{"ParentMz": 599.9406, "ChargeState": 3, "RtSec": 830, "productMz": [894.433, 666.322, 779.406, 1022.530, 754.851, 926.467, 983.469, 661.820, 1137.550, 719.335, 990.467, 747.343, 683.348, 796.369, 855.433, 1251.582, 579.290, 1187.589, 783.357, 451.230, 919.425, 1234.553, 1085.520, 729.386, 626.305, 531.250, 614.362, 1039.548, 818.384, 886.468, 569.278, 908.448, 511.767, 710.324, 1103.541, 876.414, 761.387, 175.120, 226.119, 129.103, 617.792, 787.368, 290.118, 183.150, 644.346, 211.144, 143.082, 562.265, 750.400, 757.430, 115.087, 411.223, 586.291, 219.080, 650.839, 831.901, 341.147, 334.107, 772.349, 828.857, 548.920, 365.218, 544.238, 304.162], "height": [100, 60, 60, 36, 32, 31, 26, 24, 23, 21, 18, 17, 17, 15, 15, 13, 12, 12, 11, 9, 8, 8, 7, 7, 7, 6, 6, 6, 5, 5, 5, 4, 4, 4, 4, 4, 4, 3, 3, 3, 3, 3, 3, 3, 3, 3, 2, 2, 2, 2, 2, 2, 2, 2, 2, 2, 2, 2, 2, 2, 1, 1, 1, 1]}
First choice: AAM(+15.99)ADANDKDLSQFER
Chance of being right: 99%
PTMs: oxidation on M3 | Formula: C73H116N22O29S | Theoretical neutral mass: 1796.7999 Da | Precursor error: +0.0 ppm | Share of listed intensity explained: 61% | Bond coverage: 14 of 15 | Protein's organism: Toxoplasma gondii | Order taken from the database: none
Peak identities: 175.120 (y1), 304.162 (y2), 451.230 (y3), 226.119 (y3++), 579.290 (y4), 666.322 (y5), 779.406 (y6), 894.433 (y7), 1022.530 (y8), 511.767 (y8++), 1137.550 (y9), 569.278 (y9++), 626.305 (y10++), 661.820 (y11++), 719.335 (y12++), 754.851 (y13++), 143.082 (b2), 290.118 (b3), 562.265 (y4-NH3), 761.387 (y6-H2O), 876.414 (y7-H2O), 617.792 (y10-NH3++), 710.324 (y12-H2O++), 115.087 (a2), 219.080 (internal AM(+15.99)), 334.107 (internal M(+15.99)AD)

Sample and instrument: The study covers Toxoplasma gondii RH and Toxoplasma gondii PRU. Digestion protease: trypsin.